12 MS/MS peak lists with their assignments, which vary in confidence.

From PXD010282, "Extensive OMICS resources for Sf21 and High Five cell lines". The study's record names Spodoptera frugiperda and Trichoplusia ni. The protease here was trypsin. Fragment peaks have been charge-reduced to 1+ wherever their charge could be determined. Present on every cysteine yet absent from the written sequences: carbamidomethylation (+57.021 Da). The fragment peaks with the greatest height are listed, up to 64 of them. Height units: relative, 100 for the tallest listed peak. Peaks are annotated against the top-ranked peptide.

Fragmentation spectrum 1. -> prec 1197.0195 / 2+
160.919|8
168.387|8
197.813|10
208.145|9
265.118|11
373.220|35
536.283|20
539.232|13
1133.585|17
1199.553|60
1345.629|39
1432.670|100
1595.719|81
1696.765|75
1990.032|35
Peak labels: 373.22 y3 +PTR | 536.28 y4 +Y | 1345.63 y11 | 1432.67 y12 +S | 1595.72 y13 +Y | 1696.77 y14 +T | 265.12 a2
Best candidate: YESNAMTYSFPNENAHYPTR picked at isotope +1
Probability correct: 0.90
Backbone bonds with an ion: 6 of 19 | Order taken from the database: Y1-M6, F10-H16, P18-R20

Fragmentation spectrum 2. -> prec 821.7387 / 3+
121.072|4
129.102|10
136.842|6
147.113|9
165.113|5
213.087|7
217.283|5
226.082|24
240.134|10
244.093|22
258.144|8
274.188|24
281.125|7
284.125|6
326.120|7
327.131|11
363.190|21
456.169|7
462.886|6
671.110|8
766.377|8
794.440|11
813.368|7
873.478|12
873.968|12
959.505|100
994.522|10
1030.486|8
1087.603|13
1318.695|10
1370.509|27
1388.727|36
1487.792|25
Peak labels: 147.11 y1 +K | 363.19 y3 +SE | 959.51 y9 | 1087.60 y10 +K | 1388.73 y13 +ATE | 1487.79 y14 +V | 994.52 y19²⁺ | 244.09 b2 +EN | 129.10 y1-H2O | 258.14 y2-H2O | 226.08 b2-H2O | 327.13 b3-H2O | 456.17 b4-H2O
Best candidate: ENTENESAVVATEKPAESVLSEK picked at isotope +2
Probability correct: 0.90
Backbone bonds with an ion: 8 of 22 | Protein: Titin homolog (LOC113500926, A0A7E5WB68) | Protein positions: 516-538 | Order taken from the database: E1-N2, T3-E4, N5-V9, A11-E13, P15-L20, S21-E22

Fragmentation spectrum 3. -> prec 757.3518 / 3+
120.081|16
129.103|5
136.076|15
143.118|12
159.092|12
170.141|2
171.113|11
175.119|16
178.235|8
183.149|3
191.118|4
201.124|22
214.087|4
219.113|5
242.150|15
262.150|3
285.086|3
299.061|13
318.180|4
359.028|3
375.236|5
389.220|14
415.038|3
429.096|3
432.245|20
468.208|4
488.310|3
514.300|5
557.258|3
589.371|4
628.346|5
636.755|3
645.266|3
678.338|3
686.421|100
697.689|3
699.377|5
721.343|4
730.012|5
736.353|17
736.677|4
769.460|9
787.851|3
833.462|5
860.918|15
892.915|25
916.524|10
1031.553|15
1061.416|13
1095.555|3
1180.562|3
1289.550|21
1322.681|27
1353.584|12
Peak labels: 175.12 y1 +R | 262.15 y2 +S | 375.24 y3 +L | 488.31 y4 +I | 589.37 y5 +T | 686.42 y6 +P | 833.46 y7 +M(+15.99) | 1095.56 y9 +DF | 1322.68 y11 +NI | 1061.42 b9 | 1289.55 b11 +ID | 645.27 b11²⁺ | 769.46 y7-CH4SO | 916.52 y8-CH4SO | 1031.55 y9-CH4SO | 636.76 b11-NH3²⁺ | 201.12 int. LS | 120.08 immonium F | 159.09 immonium W
Best candidate: WDDTKADDNIDFM(+15.99)PTILSR picked at isotope +1
Probability correct: 0.99
Backbone bonds with an ion: 11 of 18 | Order taken from the database: W1-D8

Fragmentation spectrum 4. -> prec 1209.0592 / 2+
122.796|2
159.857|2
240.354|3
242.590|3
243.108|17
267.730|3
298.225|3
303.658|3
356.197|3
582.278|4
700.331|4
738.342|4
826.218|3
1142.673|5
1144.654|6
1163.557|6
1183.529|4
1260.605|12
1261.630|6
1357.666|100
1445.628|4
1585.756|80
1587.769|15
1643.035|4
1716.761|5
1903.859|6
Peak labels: 1163.56 y10 | 1260.61 y11 +P | 1357.67 y12 +P | 1585.76 y14 +PM | 243.11 b2 +NQ | 356.20 b3 +L | 700.33 b7
Best candidate: NQLGTGEMPMPPPPMNFSSLDR picked at isotope +1
Probability correct: 0.90
Backbone bonds with an ion: 7 of 21 | Protein: Survival motor neuron protein isoform X1 (LOC113493825, A0A7E5VHC5) | Protein positions: 240-261 | Order taken from the database: N1-Q2, G4-E7, P9-M10, P13-R22

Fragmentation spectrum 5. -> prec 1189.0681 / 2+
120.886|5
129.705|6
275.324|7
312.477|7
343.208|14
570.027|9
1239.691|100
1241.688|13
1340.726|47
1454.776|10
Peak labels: 343.21 y3 +PAR | 1239.69 y11 | 1340.73 y12 +T
Best candidate: ESEGSCGSELTPMLTLNNLPAR picked at isotope +1
Probability correct: 0.60
Next best: something unlisted, probability 0.40

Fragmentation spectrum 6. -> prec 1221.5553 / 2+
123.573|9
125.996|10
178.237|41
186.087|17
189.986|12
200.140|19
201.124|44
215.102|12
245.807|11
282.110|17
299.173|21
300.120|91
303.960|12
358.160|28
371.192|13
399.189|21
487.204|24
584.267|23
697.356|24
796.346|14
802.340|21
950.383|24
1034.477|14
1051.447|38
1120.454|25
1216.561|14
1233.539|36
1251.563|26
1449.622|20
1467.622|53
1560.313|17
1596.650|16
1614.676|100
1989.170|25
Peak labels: 358.16 b3 +DIE | 487.20 b4 +E | 950.38 b7 +FYH(+15.99) | 1051.45 b8 +T | 1251.56 b10 +SI | 1467.62 b12 +SE | 1614.68 b13 +M(+15.99) | 1034.48 y18-NH3²⁺ | 1120.45 b9-H2O | 1233.54 b10-H2O | 1449.62 b12-H2O | 1596.65 b13-H2O | 201.12 a2 | 186.09 int. AN | 215.10 int. DV | 282.11 int. PSD-H2O | 299.17 int. ANL | 300.12 int. PSD | 399.19 int. PSDV | 584.27 int. PSDVAN
Best candidate: DIEEFYH(+15.99)TSISEM(+15.99)PSDVANLI
Probability correct: 0.40
Next best: something unlisted, probability 0.60

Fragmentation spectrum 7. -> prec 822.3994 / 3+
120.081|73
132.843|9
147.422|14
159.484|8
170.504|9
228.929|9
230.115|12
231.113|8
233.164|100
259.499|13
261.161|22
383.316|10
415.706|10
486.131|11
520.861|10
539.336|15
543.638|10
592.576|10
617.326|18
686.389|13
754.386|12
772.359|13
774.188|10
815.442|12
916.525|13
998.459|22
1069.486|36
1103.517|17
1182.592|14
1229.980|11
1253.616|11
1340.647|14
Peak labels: 617.33 y5 | 754.39 y6 +H | 998.46 y8 +ED | 1069.49 y9 +A | 1253.62 y11 +AL | 1340.65 y12 +S | 261.16 b2 +FI | 233.16 a2 | 120.08 immonium F
Best candidate: FIFTTAELSDSALAEDHN(+0.98)NIQK
Probability correct: 0.45
Next best: FIFTTAELSDSALAEDHNN(+0.98)IQK, probability 0.40; FIFTTAELSDSALAEDHNNIQ(+0.98)K, probability 0.05
Positional isomers that this scan does not fully resolve.
Protein: UPF0489 protein C5orf22 homolog (LOC113501841, A0A7E5WE09) | Protein positions: 151-172

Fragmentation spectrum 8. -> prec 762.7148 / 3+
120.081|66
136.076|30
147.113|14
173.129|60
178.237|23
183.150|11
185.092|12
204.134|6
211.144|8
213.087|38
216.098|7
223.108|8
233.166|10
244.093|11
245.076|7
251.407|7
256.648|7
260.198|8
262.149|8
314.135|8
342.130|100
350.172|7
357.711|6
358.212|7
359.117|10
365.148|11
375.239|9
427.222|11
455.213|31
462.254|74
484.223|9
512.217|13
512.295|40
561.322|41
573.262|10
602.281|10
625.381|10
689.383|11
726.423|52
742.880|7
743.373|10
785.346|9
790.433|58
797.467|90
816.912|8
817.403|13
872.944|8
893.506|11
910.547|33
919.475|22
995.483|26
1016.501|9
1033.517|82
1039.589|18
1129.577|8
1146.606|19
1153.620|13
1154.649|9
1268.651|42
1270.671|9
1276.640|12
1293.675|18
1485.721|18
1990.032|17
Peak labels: 262.15 y2 +SR | 375.24 y3 +I | 512.30 y4 +H | 256.65 y4²⁺ | 625.38 y5 +L | 726.42 y6 +T | 797.47 y7 +A | 910.55 y8 +L | 1039.59 y9 +E | 1153.62 y10 +N | 1268.65 y11 +N(+0.98) | 742.88 y13²⁺ +SE | 872.94 y15²⁺ +IF | 358.21 y3-NH3 | 893.51 y8-NH3 | 173.13 a2 | 342.13 int. PDE | 359.12 int. EN(+0.98)N | 455.21 int. LPDE | 602.28 int. PDEIF | 120.08 immonium F
Best candidate: SLPDEIFSEN(+0.98)NELATLHISR
Probability correct: 0.85
Next best: SLPDEIFSENN(+0.98)ELATLHISR, probability 0.10
Positional isomers that this scan does not fully resolve.
Error: +2.2 ppm | Backbone bonds with an ion: 12 of 19 | Protein: Protein artichoke (LOC113496318, A0A7E5VSG8) | Protein positions: 255-274 | Order taken from the database: S1-E5, I6-F7, S8-E9, S19-R20

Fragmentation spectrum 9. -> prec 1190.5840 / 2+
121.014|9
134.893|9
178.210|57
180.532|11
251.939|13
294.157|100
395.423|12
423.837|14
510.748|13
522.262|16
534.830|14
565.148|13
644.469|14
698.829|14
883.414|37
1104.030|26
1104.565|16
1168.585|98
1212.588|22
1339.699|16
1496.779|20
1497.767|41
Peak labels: 883.41 y8 | 1168.59 y11 +TAL | 1496.78 y15 | 294.16 b2 +(+43.01)-LH | 1212.59 b11 | 1497.77 b14 +TAL | 1104.03 y21-NH3²⁺
Best candidate: (+43.01)-LHPMSQFSAAVTALNSESTFAK
Probability correct: 0.35
Next best: something unlisted, probability 0.65

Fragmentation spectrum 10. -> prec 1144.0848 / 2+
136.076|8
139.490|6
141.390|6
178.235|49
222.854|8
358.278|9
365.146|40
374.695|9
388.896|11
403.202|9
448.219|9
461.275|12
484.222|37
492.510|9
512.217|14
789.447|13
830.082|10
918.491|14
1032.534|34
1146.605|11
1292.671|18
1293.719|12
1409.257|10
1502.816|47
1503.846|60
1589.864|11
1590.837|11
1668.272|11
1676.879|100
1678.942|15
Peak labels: 461.28 y4 | 789.45 y7 +TQV | 918.49 y8 +E | 1032.53 y9 +N | 1292.67 y11 +FL | 1502.82 y13 +PI | 1589.86 y14 +S | 1676.88 y15 +S | 365.15 b3 +YSN | 512.22 b4 +F | 484.22 a4 | 448.22 int. SNFV | 136.08 immonium Y
Best candidate: YSNFVSSPIFLNETQVNSIK
Probability correct: 0.99
Error: +0.8 ppm | Backbone bonds with an ion: 10 of 19 | Protein: Heat shock protein 75 kDa, mitochondrial (LOC113508241, A0A7E5X1F1) | Protein positions: 271-290 | Order taken from the database: Y1-N3, P8-I9, F10-L11, T14-V16, N17-K20

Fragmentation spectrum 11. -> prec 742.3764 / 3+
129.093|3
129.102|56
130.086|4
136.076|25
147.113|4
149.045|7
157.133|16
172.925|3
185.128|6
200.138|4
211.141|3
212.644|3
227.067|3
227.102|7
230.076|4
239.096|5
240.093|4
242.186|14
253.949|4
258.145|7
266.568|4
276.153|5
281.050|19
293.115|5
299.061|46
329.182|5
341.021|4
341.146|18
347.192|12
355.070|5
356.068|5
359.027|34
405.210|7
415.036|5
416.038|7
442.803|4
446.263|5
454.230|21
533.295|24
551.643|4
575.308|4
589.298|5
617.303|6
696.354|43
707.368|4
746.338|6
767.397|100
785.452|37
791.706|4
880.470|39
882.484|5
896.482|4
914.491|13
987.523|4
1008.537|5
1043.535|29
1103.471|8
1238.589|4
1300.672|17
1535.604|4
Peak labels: 147.11 y1 +K | 276.15 y2 +E | 347.19 y3 +A | 446.26 y4 +V | 533.30 y5 +S | 696.35 y6 +Y | 767.40 y7 +A | 880.47 y8 +L | 1008.54 y9 +Q | 242.19 b2 +LK | 987.52 b8 | 129.10 y1-H2O | 130.09 y1-NH3 | 258.15 y2-H2O | 329.18 y3-H2O | 341.15 int. PEN | 454.23 int. PENI | 746.34 int. PENIYE | 136.08 immonium Y
Best candidate: LKPENIYENN(+0.98)QLAYSVAEK picked at isotope +1
Probability correct: 0.40
Next best: LKPENIYEN(+0.98)NQLAYSVAEK picked at isotope +1, probability 0.40; LKPEN(+0.98)IYENNQLAYSVAEK picked at isotope +1, probability 0.10
Protein: MICAL-like protein 1 isoform X1 (LOC113506105, A0A7E5WV98) | Protein positions: 56-74

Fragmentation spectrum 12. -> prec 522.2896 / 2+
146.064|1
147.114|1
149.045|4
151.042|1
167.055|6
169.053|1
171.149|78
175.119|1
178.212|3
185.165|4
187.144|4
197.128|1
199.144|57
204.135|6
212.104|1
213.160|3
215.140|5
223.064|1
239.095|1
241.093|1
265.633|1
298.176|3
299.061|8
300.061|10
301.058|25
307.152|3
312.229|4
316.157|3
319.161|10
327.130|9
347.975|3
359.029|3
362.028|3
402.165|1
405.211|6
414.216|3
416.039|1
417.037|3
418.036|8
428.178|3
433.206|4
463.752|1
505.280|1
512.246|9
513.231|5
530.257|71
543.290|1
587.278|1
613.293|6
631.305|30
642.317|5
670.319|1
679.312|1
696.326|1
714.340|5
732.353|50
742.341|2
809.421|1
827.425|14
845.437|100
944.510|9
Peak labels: 147.11 y1 +K | 204.14 y2 +G | 319.16 y3 +N(+0.98) | 433.21 y4 +N | 530.26 y5 +P | 265.63 y5²⁺ | 631.31 y6 +T | 316.16 y6²⁺ | 732.35 y7 +T | 845.44 y8 +L | 944.51 y9 +V | 199.14 b2 +VV | 312.23 b3 +L | 513.23 y5-NH3 | 613.29 y6-H2O | 307.15 y6-H2O²⁺ | 714.34 y7-H2O | 827.43 y8-H2O | 414.22 y8-H2O²⁺ | 463.75 y9-H2O²⁺ | 171.15 a2 | 185.17 int. VL-CO | 187.14 int. LT-CO | 197.13 int. LT-H2O | 212.10 int. PN | 213.16 int. VL | 215.14 int. LT | 327.13 int. PNN(+0.98) | 428.18 int. TPNN(+0.98)
Best candidate: VVLTTPNN(+0.98)GK
Probability correct: 0.98
Error: -1.2 ppm | Backbone bonds with an ion: 9 of 9 | Protein: Angio-associated migratory cell protein (LOC113493329, A0A7E5VFK3) | Protein positions: 273-282 | Order taken from the database: none